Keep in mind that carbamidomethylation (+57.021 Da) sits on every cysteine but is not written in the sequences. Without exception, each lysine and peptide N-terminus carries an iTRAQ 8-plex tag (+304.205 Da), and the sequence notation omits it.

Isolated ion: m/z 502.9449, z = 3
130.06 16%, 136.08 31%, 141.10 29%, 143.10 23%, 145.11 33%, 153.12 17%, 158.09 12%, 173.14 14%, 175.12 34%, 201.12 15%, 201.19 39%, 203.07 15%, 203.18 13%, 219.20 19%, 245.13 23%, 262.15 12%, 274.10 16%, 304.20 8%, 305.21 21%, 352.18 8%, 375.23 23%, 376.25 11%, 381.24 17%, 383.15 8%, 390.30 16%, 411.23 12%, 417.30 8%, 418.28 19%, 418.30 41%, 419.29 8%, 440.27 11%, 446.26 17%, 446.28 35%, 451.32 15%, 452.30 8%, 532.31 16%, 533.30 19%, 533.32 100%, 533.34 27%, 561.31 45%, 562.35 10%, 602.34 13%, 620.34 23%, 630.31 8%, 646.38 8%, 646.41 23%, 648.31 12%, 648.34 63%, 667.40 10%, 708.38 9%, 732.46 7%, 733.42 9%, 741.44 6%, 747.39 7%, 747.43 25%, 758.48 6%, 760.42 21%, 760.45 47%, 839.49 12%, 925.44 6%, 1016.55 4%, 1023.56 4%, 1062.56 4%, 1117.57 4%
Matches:
1. IDINVSDALSR | 0.99
Modifications: only the fixed ones | Chemical formula: C57[13C]7H111N18[15N]O22 | Calculated monoisotopic mass: 1505.8356 Da | Explained intensity: 44% | Bonds covered: 10 of 10 | Source protein: threonine--tRNA ligase (Ahy_B05g078269, A0A444Z6Q5) | Residues: 541-551 | Neutral mass: 1505.813 Da
Fragment ions: y1 (175.12) | y2 (262.15) | y3 (375.23) | y4 (446.28) | y5 (561.31) | y6 (648.34) | y7 (747.39) | b1 (418.30) | b2 (533.32) | b3 (646.41) | b4 (760.45) | y1-NH3 (158.09) | y2-NH3 (245.13) | a1 (390.30) | a4 (732.46) | internal-SD (203.07) | whole tag (305.21)

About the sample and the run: This sample is of Arachis hypogaea origin. The sample: run type: fraction series; material: shell; extract: high-pH reversed-phase peptide fraction; itraq channels: mixed treatment conditions. The proteins had been digested by trypsin. The measurements were made on TripleTOF 5600.